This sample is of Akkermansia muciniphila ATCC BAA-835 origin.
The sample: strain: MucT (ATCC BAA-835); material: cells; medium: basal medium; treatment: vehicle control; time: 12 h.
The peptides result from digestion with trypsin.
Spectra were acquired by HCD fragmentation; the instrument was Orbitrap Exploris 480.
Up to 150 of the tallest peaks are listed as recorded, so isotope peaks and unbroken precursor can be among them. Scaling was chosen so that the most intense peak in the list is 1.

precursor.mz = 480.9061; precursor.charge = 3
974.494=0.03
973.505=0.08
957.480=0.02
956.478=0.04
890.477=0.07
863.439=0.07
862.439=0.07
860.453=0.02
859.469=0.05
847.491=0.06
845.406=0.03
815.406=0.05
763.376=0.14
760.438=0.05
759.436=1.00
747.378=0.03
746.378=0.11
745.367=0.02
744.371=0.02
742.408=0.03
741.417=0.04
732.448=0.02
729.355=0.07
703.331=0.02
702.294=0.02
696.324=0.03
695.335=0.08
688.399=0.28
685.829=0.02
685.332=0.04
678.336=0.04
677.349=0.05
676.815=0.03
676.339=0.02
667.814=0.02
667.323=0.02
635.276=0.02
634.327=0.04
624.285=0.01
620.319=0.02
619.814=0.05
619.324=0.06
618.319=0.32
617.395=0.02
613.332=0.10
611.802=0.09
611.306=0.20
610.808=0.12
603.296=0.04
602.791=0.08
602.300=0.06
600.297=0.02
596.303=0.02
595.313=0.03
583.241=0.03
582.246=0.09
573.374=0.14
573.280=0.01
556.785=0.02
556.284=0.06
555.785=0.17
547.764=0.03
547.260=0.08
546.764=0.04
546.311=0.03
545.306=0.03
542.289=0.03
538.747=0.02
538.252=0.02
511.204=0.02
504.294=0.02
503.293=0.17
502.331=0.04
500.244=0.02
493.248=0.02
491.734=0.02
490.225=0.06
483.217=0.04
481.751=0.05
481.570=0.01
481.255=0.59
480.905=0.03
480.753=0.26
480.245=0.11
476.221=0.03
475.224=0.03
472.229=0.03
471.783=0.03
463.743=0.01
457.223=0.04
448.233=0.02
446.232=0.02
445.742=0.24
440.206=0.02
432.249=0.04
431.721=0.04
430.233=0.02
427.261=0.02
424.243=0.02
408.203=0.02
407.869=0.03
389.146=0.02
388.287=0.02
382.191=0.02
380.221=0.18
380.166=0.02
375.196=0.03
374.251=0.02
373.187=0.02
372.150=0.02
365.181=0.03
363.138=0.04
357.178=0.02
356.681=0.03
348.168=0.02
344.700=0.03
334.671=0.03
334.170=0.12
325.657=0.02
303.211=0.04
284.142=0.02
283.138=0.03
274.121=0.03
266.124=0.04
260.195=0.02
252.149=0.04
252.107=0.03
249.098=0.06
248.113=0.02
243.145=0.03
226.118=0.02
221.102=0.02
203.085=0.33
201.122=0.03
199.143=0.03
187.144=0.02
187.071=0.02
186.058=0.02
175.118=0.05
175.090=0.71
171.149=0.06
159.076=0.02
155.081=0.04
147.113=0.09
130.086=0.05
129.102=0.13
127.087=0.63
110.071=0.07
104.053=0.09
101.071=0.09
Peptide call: AMQHNLQDAERK
Est. probability: 99%
PTMs: none
Precursor error: +1.8 ppm
Share of listed intensity explained: 37%
Backbone bonds with an ion: 10 of 11
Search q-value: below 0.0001
Protein's organism: Akkermansia muciniphila
Neutral mass: 1439.696 Da
Residues whose order the peaks leave open: A9-E10
Labelled peaks:
immonium Q 101.071
immonium M 104.053
immonium H 110.071
y1-H2O 129.102
y1-NH3 130.086
y1 147.113
a2 175.090
b2 203.085
y4-H2O^2+ 243.145
y4^2+ 252.149
y2 303.211
b6^2+ 348.168
internal-LQD 357.178
y6-NH3^2+ 365.181
internal-QHN 380.166
y7^2+ 430.233
y11^3+ 457.223
p-NH3^3+ 475.224
p^3+ 480.905
internal-QHNL 493.248
y4 503.293
y4 M+1 504.294
internal-MQHN 511.204
y9^2+ 555.785
y9^2+ M+1 556.284
y9^2+ M+2 556.785
b5 582.246
y10-H2O^2+ 610.808
y10-NH3^2+ 611.306
y10-NH3^2+ M+1 611.802
y5 618.319
y5 M+1 619.324
y10^2+ 619.814
y10^2+ M+1 620.319
y11-NH3^2+ 676.815
y11^2+ 685.332
y11^2+ M+1 685.829
b6 695.335
y6-NH3 729.355
y6 746.378
y6 M+1 747.378
y7 859.469
y8-NH3 956.478
y8-NH3 M+1 957.480
y8 973.505